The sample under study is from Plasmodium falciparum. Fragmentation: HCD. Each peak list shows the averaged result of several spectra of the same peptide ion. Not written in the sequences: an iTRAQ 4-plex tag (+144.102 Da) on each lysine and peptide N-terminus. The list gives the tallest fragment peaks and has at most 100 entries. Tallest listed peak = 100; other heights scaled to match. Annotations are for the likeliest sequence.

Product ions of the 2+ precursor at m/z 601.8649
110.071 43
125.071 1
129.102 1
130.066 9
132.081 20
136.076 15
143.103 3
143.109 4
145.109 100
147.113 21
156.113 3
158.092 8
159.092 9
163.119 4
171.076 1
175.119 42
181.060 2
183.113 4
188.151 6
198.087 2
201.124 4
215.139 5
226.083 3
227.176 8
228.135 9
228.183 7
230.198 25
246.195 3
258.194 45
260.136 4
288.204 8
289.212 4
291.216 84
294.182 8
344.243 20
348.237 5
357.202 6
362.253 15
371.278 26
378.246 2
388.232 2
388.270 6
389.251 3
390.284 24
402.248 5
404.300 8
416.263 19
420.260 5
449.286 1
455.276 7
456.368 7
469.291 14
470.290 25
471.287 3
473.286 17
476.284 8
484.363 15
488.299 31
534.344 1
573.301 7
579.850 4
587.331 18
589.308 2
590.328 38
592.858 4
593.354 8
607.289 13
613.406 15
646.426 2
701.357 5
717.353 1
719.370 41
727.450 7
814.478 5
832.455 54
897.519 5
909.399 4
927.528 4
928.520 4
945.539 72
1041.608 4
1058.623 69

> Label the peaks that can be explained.
145.109 → tag ion
158.092 → y1-NH3
175.119 → y1
215.139 → internal TI
227.176 → internal LL
230.198 → a1
258.194 → b1
288.204 → y2
371.278 → b2
389.251 → y3
456.368 → a3
476.284 → y4
484.363 → b3
573.301 → y5-NH3
590.328 → y5
592.858 → prec-H2O^2
593.354 → prec-NH3^2
613.406 → b4
701.357 → y6-H2O
719.370 → y6
727.450 → b5
814.478 → b6
832.455 → y7
897.519 → b7-H2O
927.528 → y8-H2O
928.520 → y8-NH3
945.539 → y8

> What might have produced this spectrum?
LLLENSTIR [near certain, 99%]